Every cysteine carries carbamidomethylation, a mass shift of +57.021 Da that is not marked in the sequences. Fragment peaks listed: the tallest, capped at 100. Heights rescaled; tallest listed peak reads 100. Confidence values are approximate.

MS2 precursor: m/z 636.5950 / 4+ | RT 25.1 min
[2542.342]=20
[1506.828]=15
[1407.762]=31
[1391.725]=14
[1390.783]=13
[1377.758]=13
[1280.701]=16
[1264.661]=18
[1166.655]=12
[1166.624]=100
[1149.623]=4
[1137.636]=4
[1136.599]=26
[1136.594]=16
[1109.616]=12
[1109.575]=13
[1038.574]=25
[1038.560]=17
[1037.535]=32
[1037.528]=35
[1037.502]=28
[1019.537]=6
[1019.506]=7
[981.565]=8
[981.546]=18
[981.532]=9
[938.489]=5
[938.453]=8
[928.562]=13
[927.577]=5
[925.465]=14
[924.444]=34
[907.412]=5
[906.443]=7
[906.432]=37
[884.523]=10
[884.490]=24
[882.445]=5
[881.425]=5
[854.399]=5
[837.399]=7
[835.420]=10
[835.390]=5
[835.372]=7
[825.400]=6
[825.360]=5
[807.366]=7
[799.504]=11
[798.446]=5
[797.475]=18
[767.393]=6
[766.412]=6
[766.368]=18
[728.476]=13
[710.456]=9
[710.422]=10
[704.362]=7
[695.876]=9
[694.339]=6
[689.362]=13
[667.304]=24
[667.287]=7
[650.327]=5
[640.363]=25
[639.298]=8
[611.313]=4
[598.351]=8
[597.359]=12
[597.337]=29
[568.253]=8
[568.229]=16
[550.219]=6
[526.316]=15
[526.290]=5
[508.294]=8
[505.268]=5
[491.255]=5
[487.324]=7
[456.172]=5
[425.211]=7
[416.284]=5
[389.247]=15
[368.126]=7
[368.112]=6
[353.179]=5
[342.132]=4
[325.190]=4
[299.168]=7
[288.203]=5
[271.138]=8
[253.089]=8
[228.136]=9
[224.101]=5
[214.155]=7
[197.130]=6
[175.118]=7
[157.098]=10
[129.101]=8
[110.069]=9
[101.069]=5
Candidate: SLDHDVVSALVQLGAGPSSLAHTIR (confidence 99%)
PTMs: none; Monoisotopic mass: 2542.3503 Da; Precursor mass error: +0.2 ppm; Backbone bonds with an ion: 19 of 24; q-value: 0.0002
Peaks accounted for: {"101.069": "imm(Q)", "110.069": "imm(H)", "175.118": "y1", "228.136": "int. VQ", "288.203": "y2", "389.247": "y3", "508.294": "y4-H2O", "526.316": "y4", "550.219": "b5-H2O", "568.229": "b5", "597.337": "y5", "640.363": "y13^2", "667.304": "b6", "689.362": "b13^2", "695.876": "y14-NH3^2", "710.422": "y6", "766.368": "b7", "797.475": "y7", "835.390": "b8-H2O", "884.490": "y8", "906.432": "b9-H2O", "924.444": "b9", "981.546": "y9", "1019.506": "b10-H2O", "1037.528": "b10", "1038.574": "y10", "1109.616": "y11", "1136.594": "b11", "1149.623": "y12-NH3", "1166.624": "y12", "1264.661": "b12", "1377.758": "b13", "1407.762": "y14", "1506.828": "y15"}

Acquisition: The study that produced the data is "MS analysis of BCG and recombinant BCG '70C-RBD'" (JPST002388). The sample: organism: Mycobacterium bovis BCG; medium: Sauton medium; extract: SDS-PAGE gel band, in-gel trypsin digest. Proteins were proteolysed with trypsin. Instrument used: TripleTOF 5600.